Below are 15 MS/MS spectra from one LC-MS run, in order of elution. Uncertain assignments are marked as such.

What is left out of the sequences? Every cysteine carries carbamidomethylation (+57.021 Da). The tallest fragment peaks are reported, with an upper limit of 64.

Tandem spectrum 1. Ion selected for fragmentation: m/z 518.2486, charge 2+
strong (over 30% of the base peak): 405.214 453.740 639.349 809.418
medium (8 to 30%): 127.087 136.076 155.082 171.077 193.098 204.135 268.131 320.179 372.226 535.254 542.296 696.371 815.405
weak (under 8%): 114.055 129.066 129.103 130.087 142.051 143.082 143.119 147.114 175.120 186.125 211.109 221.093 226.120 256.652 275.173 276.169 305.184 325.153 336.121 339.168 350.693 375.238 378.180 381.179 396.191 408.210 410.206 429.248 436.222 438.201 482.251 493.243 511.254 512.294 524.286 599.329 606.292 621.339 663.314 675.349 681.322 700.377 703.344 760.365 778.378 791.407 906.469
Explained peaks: 175.120 -> y1; 276.169 -> y2; 375.238 -> y3; 512.294 -> y4; 256.652 -> y4^2; 599.329 -> y5; 700.377 -> y6; 350.693 -> y6^2; 815.405 -> y7; 408.210 -> y7^2; 221.093 -> b2; 336.121 -> b3; 193.098 -> a2; 136.076 -> Y immonium
Putative peptide: GYDTSHVTR
P(correct): 90%
Mods: none; Mass error: +4.4 ppm; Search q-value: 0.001; Source protein: Protein Wnt-2 (WNT2, P09544)

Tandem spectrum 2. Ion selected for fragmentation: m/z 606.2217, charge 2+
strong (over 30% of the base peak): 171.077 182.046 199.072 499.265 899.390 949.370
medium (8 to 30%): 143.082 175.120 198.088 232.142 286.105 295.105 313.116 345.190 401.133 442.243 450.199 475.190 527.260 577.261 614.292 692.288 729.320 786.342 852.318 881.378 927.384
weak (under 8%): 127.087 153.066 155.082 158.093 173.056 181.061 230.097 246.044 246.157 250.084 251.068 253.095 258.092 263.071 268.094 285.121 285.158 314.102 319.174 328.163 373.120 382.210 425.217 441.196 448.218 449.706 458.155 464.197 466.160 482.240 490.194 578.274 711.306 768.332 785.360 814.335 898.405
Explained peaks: 175.120 -> y1; 232.142 -> y2; 319.174 -> y3; 448.218 -> y4; 577.261 -> y5; 692.288 -> y6; 852.318 -> y7; 949.370 -> y8; 475.190 -> y8^2; 263.071 -> b2; 158.093 -> y1-17; 199.072 -> b2-64
Putative peptide: DM[Oxidation]PCDEESGR
P(correct): 99%
Mods: oxidation on M2; Mass error: +4.8 ppm; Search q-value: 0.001; Source protein: Laminin subunit beta-3 (LAMB3, Q13751)

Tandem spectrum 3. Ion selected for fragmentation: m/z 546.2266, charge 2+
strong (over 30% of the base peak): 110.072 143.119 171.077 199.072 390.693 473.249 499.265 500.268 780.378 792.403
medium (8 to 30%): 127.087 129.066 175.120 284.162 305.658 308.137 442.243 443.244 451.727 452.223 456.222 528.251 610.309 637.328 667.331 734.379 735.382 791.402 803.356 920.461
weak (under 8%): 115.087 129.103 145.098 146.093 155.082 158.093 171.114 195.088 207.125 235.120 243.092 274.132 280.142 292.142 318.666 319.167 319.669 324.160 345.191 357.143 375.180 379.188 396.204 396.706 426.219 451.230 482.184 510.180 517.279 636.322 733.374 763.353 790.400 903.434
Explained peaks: 803.356 -> y6; 129.103 -> y1-18; 528.251 -> y4-18; 110.072 -> H immonium
Putative peptide: QCPCDHFK
P(correct): 60%
Next best: anything else, probability 40%

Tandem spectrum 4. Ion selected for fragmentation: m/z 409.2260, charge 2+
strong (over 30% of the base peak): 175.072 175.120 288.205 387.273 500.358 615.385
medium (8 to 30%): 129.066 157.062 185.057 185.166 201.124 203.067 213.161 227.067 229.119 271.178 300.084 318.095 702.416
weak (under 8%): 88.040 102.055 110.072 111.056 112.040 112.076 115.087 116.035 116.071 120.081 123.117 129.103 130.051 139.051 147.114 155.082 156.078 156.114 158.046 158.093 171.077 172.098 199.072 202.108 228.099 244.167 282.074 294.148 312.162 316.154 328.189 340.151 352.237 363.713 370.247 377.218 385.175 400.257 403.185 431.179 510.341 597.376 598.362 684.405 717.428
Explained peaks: 175.120 -> y1; 288.205 -> y2; 387.273 -> y3; 500.358 -> y4; 615.385 -> y5; 702.416 -> y6; 203.067 -> b2; 318.095 -> b3; 431.179 -> b4; 158.093 -> y1-17; 271.178 -> y2-17; 370.247 -> y3-17; 597.376 -> y5-18; 598.362 -> y5-17; 684.405 -> y6-18; 185.057 -> b2-18; 300.084 -> b3-18; 88.040 -> a1; 175.072 -> a2; 403.185 -> a4; 185.166 -> LV-28 internal; 201.124 -> DL-28 internal; 213.161 -> LV internal; 229.119 -> DL internal; 316.154 -> SDL internal; 328.189 -> DLV internal
Putative peptide: DSDLVIR
P(correct): 55%
Next best: DSDVLIR, probability 15%; anything else, probability 30%

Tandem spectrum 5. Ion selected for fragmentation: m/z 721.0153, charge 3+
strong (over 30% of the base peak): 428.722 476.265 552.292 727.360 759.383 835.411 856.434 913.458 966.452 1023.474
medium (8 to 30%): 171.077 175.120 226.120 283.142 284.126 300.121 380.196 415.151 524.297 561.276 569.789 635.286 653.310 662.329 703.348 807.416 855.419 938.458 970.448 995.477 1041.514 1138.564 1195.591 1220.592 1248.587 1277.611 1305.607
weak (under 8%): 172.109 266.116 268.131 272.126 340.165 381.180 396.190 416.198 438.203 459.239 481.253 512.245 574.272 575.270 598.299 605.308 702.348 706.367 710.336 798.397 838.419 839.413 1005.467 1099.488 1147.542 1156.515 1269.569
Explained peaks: 175.120 -> y1; 476.265 -> y4; 605.308 -> y5; 662.329 -> y6; 759.383 -> y7; 380.196 -> y7^2; 856.434 -> y8; 428.722 -> y8^2; 913.458 -> y9; 1041.514 -> y10; 1138.564 -> y11; 569.789 -> y11^2; 1195.591 -> y12; 598.299 -> y12^2; 481.253 -> b5; 552.292 -> b6; 706.367 -> b8; 835.411 -> b9; 966.452 -> b10; 1023.474 -> b11; 512.245 -> b11^2; 1248.587 -> b13; 1305.607 -> b14; 653.310 -> b14^2; 459.239 -> y4-17; 838.419 -> y8-18; 839.413 -> y8-17; 561.276 -> y11-17^2; 1005.467 -> b11-18; 524.297 -> a6; 807.416 -> a9; 938.458 -> a10; 995.477 -> a11; 1220.592 -> a13; 1277.611 -> a14; 171.077 -> P[Oxidation]G internal; 226.120 -> PQ internal; 266.116 -> PGE-18 internal; 268.131 -> GPP[Oxidation] internal; 283.142 -> GPQ internal; 284.126 -> PGE internal; 340.165 -> GPQG internal; 381.180 -> PPGE internal; 396.190 -> P[Oxidation]GAPG internal; 438.203 -> PGEPG internal
Putative peptide: RGPP[Oxidation]GAPGEMGPQGPPGEPGFR
P(correct): 90%
Next best: RGP[Oxidation]PGAPGEMGPQGPPGEPGFR, probability 5%
Mods: oxidation on P4; Mass error: +3.2 ppm; Source protein: Collagen alpha-2(IV) chain (COL4A2, P08572)

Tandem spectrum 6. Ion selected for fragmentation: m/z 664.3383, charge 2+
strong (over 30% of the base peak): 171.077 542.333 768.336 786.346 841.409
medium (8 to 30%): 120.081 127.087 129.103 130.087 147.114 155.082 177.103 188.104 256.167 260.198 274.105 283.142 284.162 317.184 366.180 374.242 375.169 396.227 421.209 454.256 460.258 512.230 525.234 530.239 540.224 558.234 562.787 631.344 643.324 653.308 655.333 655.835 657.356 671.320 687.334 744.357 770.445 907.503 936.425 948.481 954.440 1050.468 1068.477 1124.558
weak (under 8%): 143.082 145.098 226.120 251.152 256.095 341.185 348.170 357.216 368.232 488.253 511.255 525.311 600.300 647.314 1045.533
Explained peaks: 147.114 -> y1; 260.198 -> y2; 374.242 -> y3; 542.333 -> y5; 657.356 -> y6; 770.445 -> y7; 907.503 -> y8; 454.256 -> y8^2; 274.105 -> b3; 558.234 -> b5; 671.320 -> b6; 786.346 -> b7; 954.440 -> b9; 1068.477 -> b10; 129.103 -> y1-18; 130.087 -> y1-17; 357.216 -> y3-17; 525.311 -> y5-17; 256.095 -> b3-18; 540.224 -> b5-18; 653.308 -> b6-18; 768.336 -> b7-18; 936.425 -> b9-18; 1050.468 -> b10-18; 530.239 -> a5; 643.324 -> a6; 655.333 -> parent-18^2; 251.152 -> HL internal; 283.142 -> PAN internal; 366.180 -> HLD internal; 396.227 -> PANL internal; 120.081 -> F immonium; 655.835 -> parent-18^2+i
Putative peptide: EGSFHLDPANLK
P(correct): 99%
Mods: none; Mass error: +3.9 ppm; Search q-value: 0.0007; Source protein: Laminin subunit alpha-3 (LAMA3, Q16787)

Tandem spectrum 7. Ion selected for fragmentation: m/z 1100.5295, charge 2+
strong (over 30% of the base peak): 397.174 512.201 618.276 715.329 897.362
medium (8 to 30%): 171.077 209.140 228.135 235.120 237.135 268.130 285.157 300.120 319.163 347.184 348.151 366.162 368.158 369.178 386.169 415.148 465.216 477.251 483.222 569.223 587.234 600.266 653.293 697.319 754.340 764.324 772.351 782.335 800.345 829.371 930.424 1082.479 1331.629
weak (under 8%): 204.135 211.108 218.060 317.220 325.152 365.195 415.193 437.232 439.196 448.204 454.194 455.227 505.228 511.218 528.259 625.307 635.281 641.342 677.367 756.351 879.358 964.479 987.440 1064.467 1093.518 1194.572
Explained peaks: 317.220 -> y3; 477.251 -> y4; 677.367 -> y6; 964.479 -> y9; 1093.518 -> y10; 1194.572 -> y11; 1331.629 -> y12; 366.162 -> b3; 756.351 -> b6; 348.151 -> b3-18
Putative peptide: MPHVQYIHTEASESLCGLK
P(correct): 90%
Mods: only the fixed ones; Mass error: -0.4 ppm; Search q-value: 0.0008; Source protein: Metalloproteinase inhibitor 3 (TIMP3, P35625)

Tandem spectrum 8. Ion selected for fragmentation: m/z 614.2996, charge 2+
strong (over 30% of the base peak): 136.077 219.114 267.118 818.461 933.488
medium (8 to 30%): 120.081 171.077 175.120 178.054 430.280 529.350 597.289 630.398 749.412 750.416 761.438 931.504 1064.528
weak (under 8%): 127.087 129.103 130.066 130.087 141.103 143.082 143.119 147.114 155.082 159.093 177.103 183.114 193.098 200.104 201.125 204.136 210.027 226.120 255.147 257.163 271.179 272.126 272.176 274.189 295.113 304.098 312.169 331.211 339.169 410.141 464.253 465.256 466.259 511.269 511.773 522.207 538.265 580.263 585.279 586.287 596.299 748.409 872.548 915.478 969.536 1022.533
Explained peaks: 175.120 -> y1; 274.189 -> y2; 430.280 -> y4; 529.350 -> y5; 630.398 -> y6; 761.438 -> y7; 818.461 -> y8; 933.488 -> y9; 1064.528 -> y10; 295.113 -> b2; 410.141 -> b3; 257.163 -> y2-17; 915.478 -> y9-18; 267.118 -> a2; 183.114 -> TV-18 internal; 201.125 -> TV internal; 304.098 -> MDG internal; 136.077 -> Y immonium
Putative peptide: YMDGMTVGVVR
P(correct): 99%
Mods: none; Mass error: +4.8 ppm; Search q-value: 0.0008; Source protein: Fibulin-1 (FBLN1, P23142)

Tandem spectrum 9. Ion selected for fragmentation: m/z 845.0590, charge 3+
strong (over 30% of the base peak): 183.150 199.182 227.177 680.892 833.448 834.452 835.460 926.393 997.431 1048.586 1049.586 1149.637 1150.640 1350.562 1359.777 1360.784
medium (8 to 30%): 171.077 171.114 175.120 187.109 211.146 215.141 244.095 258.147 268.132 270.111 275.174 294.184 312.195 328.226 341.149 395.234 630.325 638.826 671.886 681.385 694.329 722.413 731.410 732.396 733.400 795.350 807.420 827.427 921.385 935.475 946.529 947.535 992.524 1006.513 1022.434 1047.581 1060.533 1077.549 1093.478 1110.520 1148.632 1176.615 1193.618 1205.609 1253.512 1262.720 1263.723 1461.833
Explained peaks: 795.350 -> y7; 926.393 -> y8; 997.431 -> y9; 1110.520 -> y10; 244.095 -> b2; 694.329 -> b6; 807.420 -> b7; 935.475 -> b8; 1006.513 -> b9; 1077.549 -> b10; 1205.609 -> b11; 638.826 -> b12^2; 1060.533 -> b10-17
Putative peptide: DQLEAHIQAAQAM[Oxidation]LAMDTDETSK
P(correct): 90%
Mods: oxidation on M13; Mass error: +3.1 ppm; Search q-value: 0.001; Source protein: Laminin subunit alpha-5 (LAMA5, O15230)
Another precursor seems to contribute: LLTPITTLTSEQIQK (2+, m/z 843.49): 227.177 -> b2; 275.174 -> y2; 328.226 -> b3; 833.448 -> y7; 1047.581 -> y9; 1148.632 -> y10

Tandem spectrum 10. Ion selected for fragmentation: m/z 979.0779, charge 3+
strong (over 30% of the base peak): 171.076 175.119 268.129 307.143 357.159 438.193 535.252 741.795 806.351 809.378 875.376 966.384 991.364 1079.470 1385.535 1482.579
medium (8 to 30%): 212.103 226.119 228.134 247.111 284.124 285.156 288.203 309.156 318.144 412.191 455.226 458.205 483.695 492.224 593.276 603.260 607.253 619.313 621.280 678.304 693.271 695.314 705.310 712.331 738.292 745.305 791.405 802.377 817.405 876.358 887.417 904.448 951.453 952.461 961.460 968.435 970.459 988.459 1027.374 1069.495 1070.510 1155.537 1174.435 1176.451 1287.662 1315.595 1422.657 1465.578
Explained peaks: 307.143 -> y2; 492.224 -> y4; 607.253 -> y5; 738.292 -> y6; 1027.374 -> y8; 1174.435 -> y9; 1385.535 -> y11; 693.271 -> y11^2; 1482.579 -> y12; 741.795 -> y12^2; 357.159 -> b3; 458.205 -> b4; 621.280 -> b5; 678.304 -> b6; 806.351 -> b7; 966.384 -> b8; 1079.470 -> b9; 1465.578 -> y12-17; 603.260 -> b5-18; 593.276 -> a5; 309.156 -> NPP internal
Putative peptide: CPVTYGQCLM[Oxidation]LNPPNFCEMDGQCK
P(correct): 99%
Mods: oxidation on M10; Mass error: +6.2 ppm; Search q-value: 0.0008; Source protein: Antileukoproteinase (SLPI, P03973)

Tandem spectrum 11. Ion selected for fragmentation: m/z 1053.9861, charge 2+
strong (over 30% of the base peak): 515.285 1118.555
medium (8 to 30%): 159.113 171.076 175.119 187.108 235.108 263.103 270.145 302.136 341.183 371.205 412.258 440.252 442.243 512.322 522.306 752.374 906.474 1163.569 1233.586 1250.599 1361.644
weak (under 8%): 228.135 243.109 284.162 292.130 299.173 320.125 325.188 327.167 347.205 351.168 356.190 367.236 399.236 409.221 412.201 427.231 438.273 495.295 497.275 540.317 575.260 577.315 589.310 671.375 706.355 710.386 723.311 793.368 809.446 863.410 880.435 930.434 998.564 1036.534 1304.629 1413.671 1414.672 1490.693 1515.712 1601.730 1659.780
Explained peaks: 371.205 -> y3; 442.243 -> y4; 589.310 -> y5; 752.374 -> y6; 880.435 -> y7; 1163.569 -> y9; 1250.599 -> y10; 1413.671 -> y11; 1601.730 -> y13; 187.108 -> b2; 302.136 -> b3; 863.410 -> y7-17; 159.113 -> a2; 292.130 -> FGS internal; 320.125 -> DFG internal; 412.201 -> PWQ internal; 575.260 -> PWQY internal; 793.368 -> PWQYFA internal; 1414.672 -> y11+i
Putative peptide: SVDFGSTYSPWQYFAHSK
P(correct): 99%
Mods: none; Mass error: +4.4 ppm; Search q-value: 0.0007; Source protein: Laminin subunit alpha-3 (LAMA3, Q16787)
Another precursor seems to contribute: DFLNQEGADPDSIEMVATR (2+, m/z 1054.49): 175.119 -> y1; 263.103 -> b2; 347.205 -> y3; 577.315 -> y5; 706.355 -> y6; 906.474 -> y8; 1118.555 -> y10; 1233.586 -> y11; 1361.644 -> y13; 1490.693 -> y14

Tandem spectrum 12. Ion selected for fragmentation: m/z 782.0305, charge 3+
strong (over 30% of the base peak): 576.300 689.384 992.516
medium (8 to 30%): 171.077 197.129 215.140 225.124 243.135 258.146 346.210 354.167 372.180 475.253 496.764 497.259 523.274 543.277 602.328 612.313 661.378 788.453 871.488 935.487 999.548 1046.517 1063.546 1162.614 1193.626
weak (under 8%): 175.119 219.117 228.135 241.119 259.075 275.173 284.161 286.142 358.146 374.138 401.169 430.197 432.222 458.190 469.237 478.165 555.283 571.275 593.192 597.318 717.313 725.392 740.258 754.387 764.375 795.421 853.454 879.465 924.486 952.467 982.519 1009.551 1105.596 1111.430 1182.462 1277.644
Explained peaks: 275.173 -> y2; 346.210 -> y3; 475.253 -> y4; 576.300 -> y5; 689.384 -> y6; 788.453 -> y7; 935.487 -> y8; 1063.546 -> y9; 1162.614 -> y10; 243.135 -> b2; 372.180 -> b3; 1111.430 -> b9; 1182.462 -> b10; 258.146 -> y2-17; 871.488 -> y8-64; 999.548 -> y9-64; 1046.517 -> y9-17; 523.274 -> y9-18^2; 225.124 -> b2-18; 354.167 -> b3-18; 717.313 -> b6-18; 215.140 -> a2; 228.135 -> VQ internal; 286.142 -> DAV internal; 430.197 -> TEAQ internal; 478.165 -> DTNM[Oxidation] internal
Putative peptide: ELEFDTNM[Oxidation]DAVQM[Oxidation]VITEAQK
P(correct): 99%
Mods: oxidation on M8 and oxidation on M13; Mass error: +3.7 ppm; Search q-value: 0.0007; Source protein: Laminin subunit gamma-2 (LAMC2, Q13753)

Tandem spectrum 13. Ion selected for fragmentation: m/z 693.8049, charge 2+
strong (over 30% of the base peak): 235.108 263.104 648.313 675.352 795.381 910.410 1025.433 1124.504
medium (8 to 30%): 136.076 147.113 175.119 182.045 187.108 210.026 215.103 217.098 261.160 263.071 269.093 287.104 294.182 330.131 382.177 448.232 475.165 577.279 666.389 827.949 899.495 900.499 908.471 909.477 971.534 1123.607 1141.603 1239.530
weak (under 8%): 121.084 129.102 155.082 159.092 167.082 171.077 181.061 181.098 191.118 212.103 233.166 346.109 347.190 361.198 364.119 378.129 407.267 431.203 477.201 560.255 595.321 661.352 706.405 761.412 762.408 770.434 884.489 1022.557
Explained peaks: 175.119 -> y1; 361.198 -> y2; 448.232 -> y3; 577.279 -> y4; 648.313 -> y5; 795.381 -> y6; 910.410 -> y7; 1025.433 -> y8; 1124.504 -> y9; 1239.530 -> y10; 263.104 -> b2; 477.201 -> b4; 431.203 -> y3-17; 235.108 -> a2; 187.108 -> DV-28 internal; 215.103 -> DV internal; 330.131 -> DVD internal; 378.129 -> DDF internal; 159.092 -> W immonium
Putative peptide: FDVDDFAESWR
P(correct): 99%
Mods: none; Mass error: +4.6 ppm; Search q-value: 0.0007; Source protein: BMP-binding endothelial regulator protein (BMPER, Q8N8U9)

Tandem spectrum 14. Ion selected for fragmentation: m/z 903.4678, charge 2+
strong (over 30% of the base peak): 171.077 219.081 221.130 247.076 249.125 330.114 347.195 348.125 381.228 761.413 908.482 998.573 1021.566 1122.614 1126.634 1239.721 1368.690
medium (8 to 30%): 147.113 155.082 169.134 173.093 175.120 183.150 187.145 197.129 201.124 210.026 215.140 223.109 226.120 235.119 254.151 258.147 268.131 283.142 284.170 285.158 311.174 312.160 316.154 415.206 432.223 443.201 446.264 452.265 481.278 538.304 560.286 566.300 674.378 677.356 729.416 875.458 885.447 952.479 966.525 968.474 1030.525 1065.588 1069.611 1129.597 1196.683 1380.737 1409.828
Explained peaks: 147.113 -> y1; 284.170 -> y2; 381.228 -> y3; 452.265 -> y4; 1030.525 -> y9; 1129.597 -> y10; 249.125 -> b2; 677.356 -> b6; 966.525 -> y9-64; 1065.588 -> y10-64; 1380.737 -> y13-64; 560.286 -> b5-18; 221.130 -> a2
Putative peptide: TFLSEVVGM[Oxidation]FNIAPHK
P(correct): 90%
Mods: oxidation on M9; Mass error: +1.6 ppm; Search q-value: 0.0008; Source protein: Collagen alpha-6(VI) chain (COL6A6, A6NMZ7)

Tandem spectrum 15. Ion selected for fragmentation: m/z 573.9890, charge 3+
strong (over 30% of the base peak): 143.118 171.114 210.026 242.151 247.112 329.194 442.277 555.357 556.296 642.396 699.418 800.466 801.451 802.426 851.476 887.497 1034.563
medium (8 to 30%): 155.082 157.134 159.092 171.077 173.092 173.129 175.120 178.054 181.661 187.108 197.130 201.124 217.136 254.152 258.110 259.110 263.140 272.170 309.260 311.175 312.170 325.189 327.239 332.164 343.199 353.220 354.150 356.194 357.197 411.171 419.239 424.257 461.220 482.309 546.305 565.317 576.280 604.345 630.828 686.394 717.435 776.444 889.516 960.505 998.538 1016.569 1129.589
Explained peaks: 175.120 -> y1; 272.170 -> y2; 329.194 -> y3; 442.277 -> y4; 642.396 -> y6; 699.418 -> y7; 800.466 -> y8; 887.497 -> y9; 1034.563 -> y10; 171.114 -> b2; 242.151 -> b3; 555.357 -> b6; 686.394 -> b7; 312.170 -> y3-17; 802.426 -> y16-17^2; 424.257 -> b5-18; 143.118 -> a2; 155.082 -> GP internal; 173.129 -> IS-28 internal; 201.124 -> IS internal; 332.164 -> SLM internal; 343.199 -> AAIS internal
Putative peptide: VAAISLMFSTGSLIGPR
P(correct): 99%
Mods: none; Mass error: +3.6 ppm; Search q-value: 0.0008; Source protein: Lipase member H (LIPH, Q8WWY8)

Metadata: Derived from Homo sapiens. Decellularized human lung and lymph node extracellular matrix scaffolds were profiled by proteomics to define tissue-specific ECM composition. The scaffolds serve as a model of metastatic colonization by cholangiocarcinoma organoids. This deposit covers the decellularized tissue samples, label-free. The protein sample was treated with trypsin for digestion. Acquisition: HCD on Orbitrap Fusion Lumos.